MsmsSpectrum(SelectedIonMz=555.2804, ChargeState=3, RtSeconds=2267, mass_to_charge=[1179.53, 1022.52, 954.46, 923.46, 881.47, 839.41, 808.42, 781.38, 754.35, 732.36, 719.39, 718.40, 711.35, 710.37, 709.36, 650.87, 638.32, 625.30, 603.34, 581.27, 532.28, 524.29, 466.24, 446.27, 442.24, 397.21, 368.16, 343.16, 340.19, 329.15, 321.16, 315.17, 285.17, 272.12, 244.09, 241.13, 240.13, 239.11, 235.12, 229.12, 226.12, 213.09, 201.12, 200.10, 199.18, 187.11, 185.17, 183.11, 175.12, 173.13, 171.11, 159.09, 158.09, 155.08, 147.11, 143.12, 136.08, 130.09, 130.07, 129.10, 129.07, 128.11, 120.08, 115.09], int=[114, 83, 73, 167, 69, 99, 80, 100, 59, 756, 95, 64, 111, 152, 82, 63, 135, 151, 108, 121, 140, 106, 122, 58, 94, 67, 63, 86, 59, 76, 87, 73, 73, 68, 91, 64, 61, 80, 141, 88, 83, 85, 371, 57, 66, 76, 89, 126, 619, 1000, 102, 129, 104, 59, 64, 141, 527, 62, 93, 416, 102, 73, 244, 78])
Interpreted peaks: 175.12: y1 +R | 524.29: y4 +SVY | 710.37: y5 +W | 839.41: y6 +E | 1179.53: y9 +PQD | 732.36: y12++ +GAR | 201.12: b2 +SL | 954.46: b9 | 158.09: y1-NH3 | 321.16: y2-NH3 | 581.27: y9-H2O++ | 183.11: b2-H2O | 240.13: b3-H2O | 173.13: a2 | 129.07: internal GA | 143.12: internal LG-CO | 171.11: internal LG | 187.11: internal SV | 226.12: internal PQ | 244.09: internal QD | 285.17: internal GAR | 136.08: imm Y | 159.09: imm W
Top hit: SLGARPQDEWSVYR
How sure: strong, 90%
Mods: none
Molecular formula: C73H110N22O23
Calculated mass: 1662.8114 Da
Error: +4.8 ppm
Bond coverage: 6 of 13
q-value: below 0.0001
Order not shown by the fragments: S1-L2, G3-R5, P6-D8, S11-Y13

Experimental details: Source organism: Streptomyces peucetius subsp. caesius. The enzyme used for digestion was trypsin. Spectra were recorded on Q Exactive HF using HCD fragmentation.